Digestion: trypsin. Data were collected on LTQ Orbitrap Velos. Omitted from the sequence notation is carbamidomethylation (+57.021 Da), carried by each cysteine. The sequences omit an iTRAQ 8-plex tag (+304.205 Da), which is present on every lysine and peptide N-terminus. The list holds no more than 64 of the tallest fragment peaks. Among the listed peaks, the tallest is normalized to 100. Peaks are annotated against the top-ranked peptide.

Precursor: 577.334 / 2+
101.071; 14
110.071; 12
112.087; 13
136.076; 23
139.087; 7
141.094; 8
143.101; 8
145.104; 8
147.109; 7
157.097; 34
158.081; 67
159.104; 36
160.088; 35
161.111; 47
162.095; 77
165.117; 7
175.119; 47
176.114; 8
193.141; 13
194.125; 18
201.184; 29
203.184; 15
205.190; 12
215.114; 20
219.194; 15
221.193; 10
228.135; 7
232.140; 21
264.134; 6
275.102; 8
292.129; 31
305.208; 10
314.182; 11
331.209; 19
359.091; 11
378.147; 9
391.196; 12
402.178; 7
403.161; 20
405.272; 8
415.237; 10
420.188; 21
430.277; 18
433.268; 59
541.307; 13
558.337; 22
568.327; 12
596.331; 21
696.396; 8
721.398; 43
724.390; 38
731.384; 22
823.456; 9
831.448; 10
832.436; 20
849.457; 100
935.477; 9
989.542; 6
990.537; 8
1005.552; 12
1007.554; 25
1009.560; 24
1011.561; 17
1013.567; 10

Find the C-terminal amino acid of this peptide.
Arginine [R].

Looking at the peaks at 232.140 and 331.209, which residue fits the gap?
Gap of 99.069 observed, consistent with residue mass 99.068 for valine (V).

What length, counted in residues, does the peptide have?
Its length is 7 residues.

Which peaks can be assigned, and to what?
[(175.119, "y1 +R"), (232.140, "y2 +G"), (331.209, "y3 +V"), (430.277, "y4 +V"), (558.337, "y5 +Q"), (721.398, "y6 +Y"), (433.268, "b1 +Q"), (596.331, "b2 +Y"), (724.390, "b3 +Q"), (823.456, "b4 +V"), (215.114, "y2-NH3"), (314.182, "y3-NH3"), (541.307, "y5-NH3"), (405.272, "a1"), (696.396, "a3"), (568.327, "p-H2O 2+"), (391.196, "int YQV"), (101.071, "Q immonium"), (112.087, "R-NH3 immonium"), (136.076, "Y immonium")]

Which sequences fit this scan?
QYQVVGR
Assignment confidence: 99%